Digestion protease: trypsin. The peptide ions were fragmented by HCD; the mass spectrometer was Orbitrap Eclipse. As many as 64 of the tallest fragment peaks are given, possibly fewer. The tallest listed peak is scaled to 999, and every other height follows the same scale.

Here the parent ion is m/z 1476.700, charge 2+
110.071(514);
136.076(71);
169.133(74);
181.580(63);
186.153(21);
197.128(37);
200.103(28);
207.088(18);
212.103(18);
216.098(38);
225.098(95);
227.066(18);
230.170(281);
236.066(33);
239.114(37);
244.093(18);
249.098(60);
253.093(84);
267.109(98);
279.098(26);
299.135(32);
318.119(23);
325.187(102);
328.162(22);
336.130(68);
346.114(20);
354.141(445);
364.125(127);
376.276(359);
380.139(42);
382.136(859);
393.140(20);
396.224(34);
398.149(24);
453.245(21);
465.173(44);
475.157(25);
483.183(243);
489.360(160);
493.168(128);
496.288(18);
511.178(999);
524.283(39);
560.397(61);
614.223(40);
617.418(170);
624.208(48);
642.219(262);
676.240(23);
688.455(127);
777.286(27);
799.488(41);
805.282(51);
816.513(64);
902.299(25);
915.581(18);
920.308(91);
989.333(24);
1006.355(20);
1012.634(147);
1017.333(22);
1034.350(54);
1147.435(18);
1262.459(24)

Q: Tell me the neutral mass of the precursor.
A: The neutral mass is 2951.385 Da, from (m/z − 1.00728) × 2.

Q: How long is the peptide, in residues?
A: 25 amino acid residues.

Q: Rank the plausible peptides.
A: (+42.01)-SDHEMYDNIDAGASQTYPVQAGAIK(+229.16) - confident

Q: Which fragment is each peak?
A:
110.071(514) [immonium H];
136.076(71) [immonium Y];
169.133(74) [PV-CO internal];
181.580(63) [n/a];
186.153(21) [n/a];
197.128(37) [PV internal];
200.103(28) [QA internal];
207.088(18) [n/a];
212.103(18) [n/a];
216.098(38) [SQ internal];
225.098(95) [DH-CO internal];
227.066(18) [b_2-H2O];
230.170(281) [intact tag];
236.066(33) [n/a];
239.114(37) [HE-CO internal];
244.093(18) [DAG internal];
249.098(60) [HE-H2O internal];
253.093(84) [DH internal];
267.109(98) [HE internal];
279.098(26) [YD internal];
299.135(32) [n/a];
318.119(23) [n/a];
325.187(102) [PVQ internal];
328.162(22) [QAGA internal];
336.130(68) [n/a];
346.114(20) [n/a];
354.141(445) [a_3];
364.125(127) [b_3-H2O];
376.276(359) [y_1];
380.139(42) [HEM-H2O internal];
382.136(859) [b_3];
393.140(20) [YDN internal];
396.224(34) [PVQA internal];
398.149(24) [HEM internal];
453.245(21) [PVQAG internal];
465.173(44) [n/a];
475.157(25) [n/a];
483.183(243) [a_4];
489.360(160) [y_2];
493.168(128) [b_4-H2O];
496.288(18) [n/a];
511.178(999) [b_4];
524.283(39) [PVQAGA internal];
560.397(61) [y_3];
614.223(40) [a_5];
617.418(170) [y_4];
624.208(48) [b_5-H2O];
642.219(262) [b_5];
676.240(23) [n/a];
688.455(127) [y_5];
777.286(27) [a_6];
799.488(41) [y_6-NH3];
805.282(51) [b_6];
816.513(64) [y_6];
902.299(25) [b_7-H2O];
915.581(18) [y_7];
920.308(91) [b_7];
989.333(24) [n/a];
1006.355(20) [a_8];
1012.634(147) [y_8];
1017.333(22) [b_8-NH3];
1034.350(54) [b_8];
1147.435(18) [b_9];
1262.459(24) [b_10]

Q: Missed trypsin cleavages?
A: Zero.

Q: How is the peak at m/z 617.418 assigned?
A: m/z 617.418 is y_4: the last 4 residues (GAIK), charge 1+.

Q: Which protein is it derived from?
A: Eukaryotic translation initiation factor 5A (PF3D7_1204300, Q8I603), residues 2 to 26.